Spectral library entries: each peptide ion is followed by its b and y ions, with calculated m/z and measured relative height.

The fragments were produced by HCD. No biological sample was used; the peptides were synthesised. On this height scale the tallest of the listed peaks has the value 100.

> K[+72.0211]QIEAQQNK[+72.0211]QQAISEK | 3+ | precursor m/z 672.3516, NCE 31
147.113   47 (y1)
274.158   1 (y5^2+)
276.155   16 (y2)
321.676   5 (b5^2+)
329.182   93 (b2)
363.187   100 (y3)
385.706   7 (b6^2+)
402.217   6 (y7^2+)
442.266   47 (b3)
449.735   3 (b7^2+)
476.271   34 (y4)
502.275   8 (y8^2+)
506.757   4 (b8^2+)
547.309   30 (y5)
559.296   9 (y9^2+)
571.309   47 (b4)
606.815   16 (b9^2+)
642.346   44 (b5)
675.367   38 (y6)
687.355   2 (y11^2+)
770.392   24 (b12^2+)
770.404   24 (b6)
787.394   9 (y13^2+)
803.426   39 (y7)
898.463   15 (b7)
1003.542   19 (y8)
1012.506   13 (b8)
1117.585   24 (y9)
1212.622   4 (b9)
1245.643   1 (y10)
1340.680   1 (b10)

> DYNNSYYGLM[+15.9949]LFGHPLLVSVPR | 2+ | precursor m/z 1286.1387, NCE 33
175.119   10 (y1)
272.172   23 (y2)
279.098   8 (b2)
371.240   6 (y3)
458.272   24 (y4)
557.341   14 (y5)
594.215   10 (b5)
670.425   10 (y6)
880.561   100 (y8)
1017.620   17 (y9)
1074.642   37 (y10)
1221.710   28 (y11)
1334.794   18 (y12)
1651.935   7 (y15)

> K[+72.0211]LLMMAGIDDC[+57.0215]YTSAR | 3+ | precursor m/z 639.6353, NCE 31
175.119   51 (y1)
217.622   2 (y4^2+)
246.156   27 (y2)
314.207   31 (b2)
333.188   38 (y3)
345.190   7 (b5^2+)
380.708   5 (b6^2+)
427.292   41 (b3)
434.236   100 (y4)
436.682   1 (y7^2+)
558.332   20 (b4)
597.299   75 (y5)
689.372   23 (b5)
745.807   3 (y13^2+)
760.410   5 (b6)
792.859   1 (b13^2+)
817.431   28 (b7)
858.891   1 (y15^2+)
930.515   5 (b8)
1045.542   3 (b9)
1157.489   2 (y10)
1160.569   6 (b10)
1228.526   1 (y11)

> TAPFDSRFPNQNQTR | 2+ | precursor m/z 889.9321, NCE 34
173.092   3 (b2)
175.119   30 (y1)
270.145   3 (b3)
276.167   3 (y2)
404.225   2 (y3)
518.268   4 (y4)
624.316   100 (y10^2+)
681.829   2 (y11^2+)
775.373   6 (b7)
803.890   8 (y13^2+)
839.408   3 (y14^2+)
857.422   26 (y7)
1004.491   17 (y8)

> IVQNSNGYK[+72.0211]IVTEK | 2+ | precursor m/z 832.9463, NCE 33
147.113   48 (y1)
213.160   41 (b2)
276.155   29 (y2)
341.218   20 (b3)
377.203   100 (y3)
476.271   87 (y4)
589.356   39 (y5)
789.472   30 (y6)
952.535   13 (y7)
1009.556   27 (y8)
1123.599   12 (y9)
1210.631   15 (y10)
1324.674   16 (y11)

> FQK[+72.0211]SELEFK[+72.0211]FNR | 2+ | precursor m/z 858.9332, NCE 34
175.119   37 (y1)
276.134   28 (b2)
289.162   14 (y2)
436.230   20 (y3)
476.250   22 (b3)
563.282   4 (b4)
636.346   17 (y4)
783.415   34 (y5)
912.457   38 (y6)
1025.542   44 (y7)
1154.584   30 (y8)
1241.616   100 (y9)
1441.732   73 (y10)

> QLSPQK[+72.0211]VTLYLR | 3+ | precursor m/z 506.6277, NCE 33
175.119   100 (y1)
242.150   41 (b2)
288.203   36 (y2)
329.182   37 (b3)
382.737   10 (y6^2+)
451.266   12 (y3)
672.382   16 (b11^2+)
764.466   14 (y6)
1092.641   10 (y8)

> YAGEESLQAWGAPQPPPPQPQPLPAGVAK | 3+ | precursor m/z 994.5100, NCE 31
147.113   19 (y1)
218.150   18 (y2)
235.108   2 (b2)
292.129   3 (b3)
317.218   4 (y3)
374.240   3 (y4)
421.172   2 (b4)
440.766   1 (y9^2+)
489.293   6 (y10^2+)
542.330   14 (y6)
550.214   8 (b5)
601.848   1 (y12^2+)
650.375   34 (y13^2+)
698.901   23 (y14^2+)
747.427   100 (y15^2+)
750.330   3 (b7)
752.466   13 (y8)
859.983   1 (y17^2+)
878.389   9 (b8)
924.012   1 (y19^2+)
949.426   21 (b9)
977.578   23 (y10)
1017.052   2 (y20^2+)
1105.636   2 (y11)
1135.505   4 (b10)
1192.527   3 (b11)
1202.689   10 (y12)
1263.564   10 (b12)
1299.742   12 (y13)
1396.795   10 (y14)
1409.730   1 (y28^2+)
1488.675   3 (b14)
1493.848   14 (y15)
1682.781   1 (b16)
1779.834   1 (b17)

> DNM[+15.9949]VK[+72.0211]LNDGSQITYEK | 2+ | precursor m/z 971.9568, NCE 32
147.113   16 (y1)
230.077   18 (b2)
276.155   13 (y2)
377.113   100 (b3)
439.219   13 (y3)
476.181   31 (b4)
538.240   1 (b9^2+)
540.266   26 (y4)
634.312   1 (y11^2+)
653.350   11 (y5)
676.297   15 (b5)
781.409   5 (y6)
868.441   3 (y7)
903.424   2 (b7)
925.463   21 (y8)
1018.451   1 (b8)
1040.490   11 (y9)
1075.472   1 (b9)
1154.532   37 (y10)
1267.616   30 (y11)
1290.563   2 (b11)
1403.647   1 (b12)
1467.733   24 (y12)
1566.801   8 (y13)
1713.836   1 (y14)

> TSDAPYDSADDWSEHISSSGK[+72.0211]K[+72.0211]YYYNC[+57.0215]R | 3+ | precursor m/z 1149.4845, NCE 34
175.119   92 (y1)
189.087   38 (b2)
304.114   100 (b3)
375.151   39 (b4)
939.377   38 (b17^2+)